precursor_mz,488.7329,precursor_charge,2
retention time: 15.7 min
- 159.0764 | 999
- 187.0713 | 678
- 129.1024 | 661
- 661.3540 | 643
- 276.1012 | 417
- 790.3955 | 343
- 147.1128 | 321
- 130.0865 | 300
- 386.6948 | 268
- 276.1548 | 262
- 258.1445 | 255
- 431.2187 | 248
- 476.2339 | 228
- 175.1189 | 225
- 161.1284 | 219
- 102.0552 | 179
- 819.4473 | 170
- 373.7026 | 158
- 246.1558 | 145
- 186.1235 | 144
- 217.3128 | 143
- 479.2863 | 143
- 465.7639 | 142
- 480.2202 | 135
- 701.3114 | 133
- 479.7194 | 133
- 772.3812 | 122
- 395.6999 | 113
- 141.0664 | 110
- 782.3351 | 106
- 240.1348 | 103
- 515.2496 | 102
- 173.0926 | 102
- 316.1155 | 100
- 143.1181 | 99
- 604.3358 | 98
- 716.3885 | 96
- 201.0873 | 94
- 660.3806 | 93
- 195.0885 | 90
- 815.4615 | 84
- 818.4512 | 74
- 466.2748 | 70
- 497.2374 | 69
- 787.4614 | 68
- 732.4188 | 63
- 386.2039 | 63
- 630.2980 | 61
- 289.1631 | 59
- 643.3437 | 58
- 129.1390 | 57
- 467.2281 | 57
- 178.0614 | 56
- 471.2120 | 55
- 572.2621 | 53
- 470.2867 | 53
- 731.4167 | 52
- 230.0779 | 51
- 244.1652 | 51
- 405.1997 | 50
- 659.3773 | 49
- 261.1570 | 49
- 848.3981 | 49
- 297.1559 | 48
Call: DAEGKAEEK
Estimated confidence: 99%
Monoisotopic mass: 975.4509 Da; Error: +0.4 ppm; From protein: Brain acid soluble protein 1 (BASP1, P80723); Organism: Homo sapiens; Observed mass: 975.451 Da; Order taken from the database: none
Peak labels:
* 102.06 = immonium E
* 129.10 = y_1-H2O+
* 130.09 = y_1-NH3+
* 147.11 = y_1+
* 159.08 = a_2+
* 173.09 = AE-CO internal
* 186.12 = GK internal
* 187.07 = b_2+
* 201.09 = AE internal
* 258.14 = y_2-H2O+
* 276.15 = y_2+
* 316.12 = b_3+
* 386.20 = AEGK internal
* 386.69 = y_7-H2O++
* 395.70 = y_7++
* 405.20 = y_3+
* 431.22 = y_8++
* 476.23 = y_4+
* 479.72 = prec-H2O++
* 480.22 = prec-NH3++
* 572.26 = b_6+
* 604.34 = y_5+
* 643.34 = y_6-H2O+
* 661.35 = y_6+
* 701.31 = b_7+
* 772.38 = y_7-H2O+
* 790.40 = y_7+

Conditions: Sample: Homo sapiens. Digestion was done with trypsin. Tandem mass spectra were obtained on Q Exactive HF by means of HCD fragmentation.